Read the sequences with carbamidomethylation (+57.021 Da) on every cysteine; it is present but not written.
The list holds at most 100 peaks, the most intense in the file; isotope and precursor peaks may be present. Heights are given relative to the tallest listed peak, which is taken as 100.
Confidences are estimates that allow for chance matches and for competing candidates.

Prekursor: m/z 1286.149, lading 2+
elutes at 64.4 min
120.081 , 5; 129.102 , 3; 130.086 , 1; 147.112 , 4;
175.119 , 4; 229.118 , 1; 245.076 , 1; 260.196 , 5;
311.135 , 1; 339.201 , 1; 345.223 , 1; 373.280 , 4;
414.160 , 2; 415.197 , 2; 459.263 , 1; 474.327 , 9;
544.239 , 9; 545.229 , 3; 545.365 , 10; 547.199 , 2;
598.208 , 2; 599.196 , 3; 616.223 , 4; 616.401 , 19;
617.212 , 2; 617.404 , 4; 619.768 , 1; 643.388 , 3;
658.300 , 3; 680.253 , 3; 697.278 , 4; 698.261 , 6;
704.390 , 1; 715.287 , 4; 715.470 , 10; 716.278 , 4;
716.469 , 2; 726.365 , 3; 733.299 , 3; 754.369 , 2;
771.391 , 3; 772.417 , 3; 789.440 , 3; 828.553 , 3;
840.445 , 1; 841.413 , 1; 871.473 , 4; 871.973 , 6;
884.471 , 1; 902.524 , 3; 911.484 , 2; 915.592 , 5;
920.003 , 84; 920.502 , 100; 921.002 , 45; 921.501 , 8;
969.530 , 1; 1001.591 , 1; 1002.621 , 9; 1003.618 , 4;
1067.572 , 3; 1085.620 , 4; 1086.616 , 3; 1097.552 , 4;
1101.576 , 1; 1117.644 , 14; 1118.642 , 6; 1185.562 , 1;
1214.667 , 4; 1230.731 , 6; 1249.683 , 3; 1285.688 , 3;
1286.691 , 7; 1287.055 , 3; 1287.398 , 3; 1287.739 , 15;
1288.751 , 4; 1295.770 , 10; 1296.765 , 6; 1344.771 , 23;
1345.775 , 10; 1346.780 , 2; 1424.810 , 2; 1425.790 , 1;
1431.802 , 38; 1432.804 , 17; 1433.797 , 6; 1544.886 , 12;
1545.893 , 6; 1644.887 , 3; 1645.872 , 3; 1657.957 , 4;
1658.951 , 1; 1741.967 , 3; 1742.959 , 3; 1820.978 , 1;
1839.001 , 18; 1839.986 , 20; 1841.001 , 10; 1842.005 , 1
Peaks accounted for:
- 175.119: y1
- 345.223: y3
- 414.160: b4-18
- 415.197: int. PPGY
- 459.263: y4
- 544.239: int. PPGYE
- 547.199: b5
- 616.223: b6-18
- 617.212: b6-17
- 643.388: y6
- 704.390: y13-17^2
- 715.287: b7-18
- 716.278: b7-17
- 733.299: b7
- 772.417: y7
- 871.473: y16^2
- 871.973: y16^2 13C
- 911.484: y17-17^2
- 920.003: y17^2
- 920.502: y17^2 13C
- 921.002: y17^2 13C2
- 921.501: y17^2 13C3
- 969.530: y18^2
- 1085.620: y10
- 1086.616: y10 13C
- 1295.770: y12
- 1296.765: y12 13C
- 1424.810: y13
- 1644.887: y15
- 1741.967: y16
- 1742.959: y16 13C
- 1820.978: y17-18
- 1839.001: y17
Best candidate: ETNSDSVPPGYEPISLLEALNGLR
ID confidence: confident, 99%
Mods: none
Calculated mass: 2570.2864 Da
Cleavages seen: 13 of 23
Taxon: Homo sapiens
Neutral mass: 2570.283 Da
Order not fixed by the main ion series: E1-D5, G10-Y11, P13-I14, S15-L17, A19-L20, G22-L23

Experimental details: Source organism: Homo sapiens. The digestion used trypsin. The data were collected using HCD fragmentation.